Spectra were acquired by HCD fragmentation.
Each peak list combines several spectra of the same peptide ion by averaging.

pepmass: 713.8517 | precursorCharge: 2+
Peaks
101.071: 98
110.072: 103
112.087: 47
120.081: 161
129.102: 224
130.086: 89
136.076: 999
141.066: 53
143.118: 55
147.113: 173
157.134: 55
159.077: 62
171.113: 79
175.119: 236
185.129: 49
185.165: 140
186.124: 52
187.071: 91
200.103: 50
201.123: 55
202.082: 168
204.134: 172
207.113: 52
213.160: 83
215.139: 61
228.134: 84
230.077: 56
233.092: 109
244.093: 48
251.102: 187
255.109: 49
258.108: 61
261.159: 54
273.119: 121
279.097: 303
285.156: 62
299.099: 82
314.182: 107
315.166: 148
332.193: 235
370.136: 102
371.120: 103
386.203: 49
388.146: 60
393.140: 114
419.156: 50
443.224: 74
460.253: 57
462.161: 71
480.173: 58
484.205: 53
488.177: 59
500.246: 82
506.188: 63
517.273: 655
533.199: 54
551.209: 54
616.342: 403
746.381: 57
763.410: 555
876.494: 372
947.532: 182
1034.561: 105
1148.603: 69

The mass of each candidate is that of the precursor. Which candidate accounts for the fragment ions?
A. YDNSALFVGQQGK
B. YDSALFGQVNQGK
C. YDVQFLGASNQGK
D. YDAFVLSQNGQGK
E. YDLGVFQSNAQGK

Pick A, YDNSALFVGQQGK.

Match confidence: confident, 99%
Ion assignments: {"imm Q": 101.071, "imm F": 120.081, "y1-H2O": 129.102, "y1-NH3": 130.086, "imm Y": 136.076, "int. SA-H2O": 141.066, "y1": 147.113, "int. AL-CO": 157.134, "int. SA": 159.077, "int. AL": 185.129, "y2-H2O": 186.124, "int. NS": 202.082, "y2": 204.134, "int. DN": 230.077, "a2": 251.102, "int. NSA-H2O": 255.109, "int. LF": 261.159, "int. NSA": 273.119, "b2": 279.097, "int. VGQ": 285.156, "y3-H2O": 314.182, "y3-NH3": 315.166, "y3": 332.193, "int. NSAL": 386.203, "int. DNSA": 388.146, "b3": 393.140, "y4-NH3": 443.224, "y4": 460.253, "b4-H2O": 462.161, "b4": 480.173, "y5-NH3": 500.246, "y5": 517.273, "b5-H2O": 533.199, "b5": 551.209, "y6": 616.342, "y7-NH3": 746.381, "y7": 763.410, "y8": 876.494, "y9": 947.532, "y10": 1034.561, "y11": 1148.603}